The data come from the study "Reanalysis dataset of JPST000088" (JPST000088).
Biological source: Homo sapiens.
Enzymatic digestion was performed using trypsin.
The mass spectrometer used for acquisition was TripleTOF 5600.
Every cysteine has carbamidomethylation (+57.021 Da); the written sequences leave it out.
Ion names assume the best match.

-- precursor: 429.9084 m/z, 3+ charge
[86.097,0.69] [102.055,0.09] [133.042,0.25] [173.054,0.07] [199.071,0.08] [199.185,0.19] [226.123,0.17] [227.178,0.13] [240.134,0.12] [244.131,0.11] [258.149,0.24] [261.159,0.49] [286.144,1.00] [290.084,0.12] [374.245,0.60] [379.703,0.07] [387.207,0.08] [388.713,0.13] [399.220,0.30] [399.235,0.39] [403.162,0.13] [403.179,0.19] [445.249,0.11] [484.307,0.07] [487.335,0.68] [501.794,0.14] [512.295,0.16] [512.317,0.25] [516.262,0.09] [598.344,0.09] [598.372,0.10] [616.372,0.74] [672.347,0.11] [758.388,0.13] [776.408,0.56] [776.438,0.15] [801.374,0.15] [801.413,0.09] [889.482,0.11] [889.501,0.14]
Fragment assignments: 261.159 is y2 +NK, 374.245 is y3 +I, 487.335 is y4 +L, 616.372 is y5 +E, 776.408 is y6 +C, 388.713 is y6^2+, 889.482 is y7 +L, 445.249 is y7^2+, 501.794 is y8^2+ +I, 173.054 is b2 +DG, 286.144 is b3 +I, 399.235 is b4 +I, 512.317 is b5 +L, 672.347 is b6 +C, 244.131 is y2-NH3, 598.372 is y5-H2O, 758.388 is y6-H2O, 379.703 is y6-H2O^2+, 258.149 is a3, 199.185 is internal II-CO, 227.178 is internal II, 290.084 is internal CE, 86.097 is imm. L/I, 102.055 is imm. E
Proposed sequence: DGIILCELINK [confident]
Calculated mass: 1286.6904 Da
From protein: Calponin-3 (CNN3, Q15417)
Taxon: Homo sapiens
Neutral mass: 1286.703 Da